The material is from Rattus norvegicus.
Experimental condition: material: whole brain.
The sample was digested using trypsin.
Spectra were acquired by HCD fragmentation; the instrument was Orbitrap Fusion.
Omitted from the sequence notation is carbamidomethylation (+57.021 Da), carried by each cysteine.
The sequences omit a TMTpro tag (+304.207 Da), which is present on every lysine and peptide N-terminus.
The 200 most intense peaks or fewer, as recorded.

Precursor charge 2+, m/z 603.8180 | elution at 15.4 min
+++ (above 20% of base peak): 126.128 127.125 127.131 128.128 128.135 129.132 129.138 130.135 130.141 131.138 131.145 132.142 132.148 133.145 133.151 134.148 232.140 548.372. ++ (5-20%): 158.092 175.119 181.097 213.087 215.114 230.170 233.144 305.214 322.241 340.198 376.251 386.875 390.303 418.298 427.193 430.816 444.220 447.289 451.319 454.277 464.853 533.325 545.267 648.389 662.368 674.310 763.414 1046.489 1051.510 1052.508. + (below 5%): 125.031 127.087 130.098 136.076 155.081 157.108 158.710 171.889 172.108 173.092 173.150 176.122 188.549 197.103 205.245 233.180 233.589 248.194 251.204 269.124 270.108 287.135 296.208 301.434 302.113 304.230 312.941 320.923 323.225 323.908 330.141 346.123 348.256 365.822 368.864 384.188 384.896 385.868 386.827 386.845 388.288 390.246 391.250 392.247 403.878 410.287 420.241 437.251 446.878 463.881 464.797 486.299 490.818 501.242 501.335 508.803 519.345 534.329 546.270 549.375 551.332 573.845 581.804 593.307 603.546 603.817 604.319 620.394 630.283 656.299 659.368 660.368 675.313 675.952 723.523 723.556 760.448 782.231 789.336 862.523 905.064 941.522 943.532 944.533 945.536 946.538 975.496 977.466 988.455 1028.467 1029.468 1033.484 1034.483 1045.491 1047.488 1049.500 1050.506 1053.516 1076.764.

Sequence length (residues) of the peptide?
8 residues in total.

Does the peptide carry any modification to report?
Modifications to report: none.

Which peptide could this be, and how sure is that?
LDETPDGR
Conf.: 0.99

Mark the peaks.
126.128 tag reporter, 127.125 tag reporter, 127.131 tag reporter, 128.128 tag reporter, 128.135 tag reporter, 129.132 tag reporter, 129.138 tag reporter, 130.135 tag reporter, 130.141 tag reporter, 131.138 tag reporter, 131.145 tag reporter, 132.142 tag reporter, 132.148 tag reporter, 133.145 tag reporter, 133.151 tag reporter, 134.148 tag reporter, 157.108 y1-H2O, 158.092 y1-NH3, 175.119 y1, 176.122 y1 isotope, 213.087 internal PD, 215.114 y2-NH3, 232.140 y2, 233.144 y2 isotope, 270.108 internal PDG, 305.214 cleaved tag, 330.141 y3-NH3, 346.123 internal DET, 390.303 a1, 418.298 b1, 427.193 y4-NH3, 444.220 y4, 533.325 b2, 534.329 b2 isotope, 545.267 y5, 546.270 y5 isotope, 603.817 p 2+, 604.319 p 2+ isotope, 656.299 y6-H2O, 662.368 b3, 674.310 y6, 675.313 y6 isotope, 763.414 b4, 789.336 y7, 975.496 b6